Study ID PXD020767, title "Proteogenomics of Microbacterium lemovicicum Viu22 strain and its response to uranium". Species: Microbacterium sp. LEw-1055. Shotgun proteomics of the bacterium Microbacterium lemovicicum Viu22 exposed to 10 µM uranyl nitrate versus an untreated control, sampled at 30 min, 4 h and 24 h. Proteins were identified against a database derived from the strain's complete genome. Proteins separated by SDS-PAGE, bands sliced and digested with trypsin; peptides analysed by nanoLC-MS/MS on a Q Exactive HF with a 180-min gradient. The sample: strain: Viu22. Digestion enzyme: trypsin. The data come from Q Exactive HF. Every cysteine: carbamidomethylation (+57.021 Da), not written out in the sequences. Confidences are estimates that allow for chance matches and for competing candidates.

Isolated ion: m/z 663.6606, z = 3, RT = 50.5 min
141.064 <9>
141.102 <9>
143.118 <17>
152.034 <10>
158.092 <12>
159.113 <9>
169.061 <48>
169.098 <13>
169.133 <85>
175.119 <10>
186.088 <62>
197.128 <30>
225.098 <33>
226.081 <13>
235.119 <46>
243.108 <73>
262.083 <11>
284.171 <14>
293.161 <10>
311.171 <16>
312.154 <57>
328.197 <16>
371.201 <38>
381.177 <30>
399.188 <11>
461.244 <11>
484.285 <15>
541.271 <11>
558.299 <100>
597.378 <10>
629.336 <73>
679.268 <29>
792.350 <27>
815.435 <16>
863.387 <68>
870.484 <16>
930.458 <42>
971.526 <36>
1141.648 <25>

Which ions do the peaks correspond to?
175.119 -> y1, 461.244 -> y5, 558.299 -> y6, 629.336 -> y7, 815.435 -> y9, 930.458 -> y10, 235.119 -> b2, 679.268 -> b6, 792.350 -> b7, 863.387 -> b8, 158.092 -> y1-NH3, 541.271 -> y6-NH3, 311.171 -> internal APAA, 312.154 -> internal PVD, 399.188 -> internal PVDS

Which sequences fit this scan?
PHEEADLAPVDSVAPAASGR (confidence 99%)
Looks chimeric with: GQGITCIIISHK [z=2] - 186.088 -> b2, 243.108 -> b3, 284.171 -> y2, 371.201 -> y3, 484.285 -> y4, 870.484 -> y7, 971.526 -> y8